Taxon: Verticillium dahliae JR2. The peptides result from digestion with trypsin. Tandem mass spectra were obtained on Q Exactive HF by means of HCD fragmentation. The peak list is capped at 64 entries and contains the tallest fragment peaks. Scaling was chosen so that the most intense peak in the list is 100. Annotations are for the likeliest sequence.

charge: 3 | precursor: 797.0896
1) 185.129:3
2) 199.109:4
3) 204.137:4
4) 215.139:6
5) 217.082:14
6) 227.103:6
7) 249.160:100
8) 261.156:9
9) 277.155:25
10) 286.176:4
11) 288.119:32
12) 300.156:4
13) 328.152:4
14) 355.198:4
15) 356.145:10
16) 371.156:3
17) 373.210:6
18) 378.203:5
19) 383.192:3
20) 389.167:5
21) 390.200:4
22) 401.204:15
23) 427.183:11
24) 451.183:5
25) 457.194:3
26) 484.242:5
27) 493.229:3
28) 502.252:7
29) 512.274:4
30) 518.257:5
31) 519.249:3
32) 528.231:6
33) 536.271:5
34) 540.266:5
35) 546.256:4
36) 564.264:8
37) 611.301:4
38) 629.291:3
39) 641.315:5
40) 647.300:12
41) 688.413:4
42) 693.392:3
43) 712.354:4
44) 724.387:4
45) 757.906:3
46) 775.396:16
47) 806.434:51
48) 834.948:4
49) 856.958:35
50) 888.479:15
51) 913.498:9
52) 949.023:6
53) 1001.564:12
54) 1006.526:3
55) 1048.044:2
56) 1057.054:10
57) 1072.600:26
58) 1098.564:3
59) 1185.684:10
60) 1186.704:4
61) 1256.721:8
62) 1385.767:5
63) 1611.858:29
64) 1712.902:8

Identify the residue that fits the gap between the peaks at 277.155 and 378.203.
Delta = 101.048; match: threonine (T) (residue mass 101.048).

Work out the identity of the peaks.
185.129 (int(AI)); 199.109 (int(TP)); 204.137 (y(2)); 215.139 (int(IT)); 217.082 (int(TD)); 227.103 (int(PE)); 249.160 (a(2)); 261.156 (y(3)); 277.155 (b(2)); 286.176 (int(AIT)); 288.119 (int(TDA)); 300.156 (int(DAI)); 328.152 (int(TPE)); 356.145 (int(PEE)); 378.203 (b(3)); 390.200 (y(4)); 401.204 (int(ITDA)); 427.183 (int(PEEA)); 457.194 (int(TPEE)); 493.229 (b(4)); 518.257 (y(5)); 536.271 (a(5)); 540.266 (int(PEEAI)); 546.256 (b(5)-H2O); 564.264 (b(5)); 611.301 (int(PEEAIA)); 629.291 (y(6)-H2O); 647.300 (y(6)); 693.392 (y(13)²⁺); 757.906 (y(14)²⁺); 775.396 (y(7)); 806.434 (y(15)²⁺); 856.958 (y(16)²⁺); 888.479 (y(8)); 913.498 (y(17)²⁺); 949.023 (y(18)²⁺); 1001.564 (y(9)); 1006.526 (y(19)²⁺); 1048.044 (y(20)-H2O²⁺); 1057.054 (y(20)²⁺); 1072.600 (y(10)); 1185.684 (y(11)); 1256.721 (y(12)); 1385.767 (y(13)); 1611.858 (y(15)); 1712.902 (y(16))

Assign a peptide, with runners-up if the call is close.
YITDAITPEEAIALLKEQEGGK (confidence 0.99)

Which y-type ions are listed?
y2, y3, y4, y5, y6, y7, y8, y9, y10, y11, y12, y13, y14, y15, y16, y17, y18, y19 and y20.